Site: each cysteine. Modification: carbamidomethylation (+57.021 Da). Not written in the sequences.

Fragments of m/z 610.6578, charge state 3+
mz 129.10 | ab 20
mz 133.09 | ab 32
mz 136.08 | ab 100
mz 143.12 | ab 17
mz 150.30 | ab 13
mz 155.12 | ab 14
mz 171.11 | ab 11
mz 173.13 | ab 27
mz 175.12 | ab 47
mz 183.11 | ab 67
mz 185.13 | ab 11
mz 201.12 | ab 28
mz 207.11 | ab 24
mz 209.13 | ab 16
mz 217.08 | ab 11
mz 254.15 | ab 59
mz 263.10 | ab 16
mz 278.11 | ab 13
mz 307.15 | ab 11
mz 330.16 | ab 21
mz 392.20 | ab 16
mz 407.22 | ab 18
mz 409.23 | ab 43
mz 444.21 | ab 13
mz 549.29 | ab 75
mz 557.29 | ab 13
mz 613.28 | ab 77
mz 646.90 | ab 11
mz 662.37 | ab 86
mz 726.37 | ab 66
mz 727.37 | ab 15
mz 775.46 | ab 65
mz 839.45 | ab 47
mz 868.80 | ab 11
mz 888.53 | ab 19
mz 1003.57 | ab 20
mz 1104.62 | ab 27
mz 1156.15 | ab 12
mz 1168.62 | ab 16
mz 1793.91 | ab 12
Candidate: LSAYGGITDIIIGM[+15.9949]PHR
P(correct): 0.90
PTMs: oxidation on M14
Chemical formula: C81H132N22O24S
Precursor error: +0.6 ppm
Share of listed intensity explained: 80%
Bond coverage: 7 of 16
Species: Mus musculus
Residues whose order the peaks leave open: L1-S2, A3-I7, T8-I10, G13-M14, P15-H16
Labelled peaks:
175.12 y(1)+
409.23 y(3)+
613.28 y(5)+
307.15 y(5)++
726.37 y(6)+
839.45 y(7)+
1168.62 y(10)+
201.12 b(2)+
392.20 y(3)-NH3+
549.29 y(5)-CH4SO+
662.37 y(6)-CH4SO+
775.46 y(7)-CH4SO+
888.53 y(8)-CH4SO+
1003.57 y(9)-CH4SO+
1104.62 y(10)-CH4SO+
183.11 b(2)-H2O+
254.15 b(3)-H2O+
173.13 a(2)+
143.12 int(GI-CO)
171.11 int(GI)
217.08 int(TD)
278.11 int(YGG)
330.16 int(ITD)
136.08 imm. Y

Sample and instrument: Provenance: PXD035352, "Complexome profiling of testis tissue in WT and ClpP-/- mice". organism=Mus musculus. The study asks how loss of the mitochondrial matrix peptidase CLPP (model of Perrault syndrome) affects assembly and stability of mitochondrial protein complexes. Mitochondria from testis of one wild-type and one ClpP-/- mouse (8 weeks) were separated by blue native gel electrophoresis, and each lane was cut into fractions analysed by LC-MS/MS (complexome profiling). Sample conditions: run type: fraction series; material: testis mitochondria; genotype: ClpP knockout; extract: digitonin-solubilised mitochondrial complexes, blue native gel slice. The peptides result from digestion with trypsin. Fragmentation was carried out by HCD, with Q Exactive as the instrument.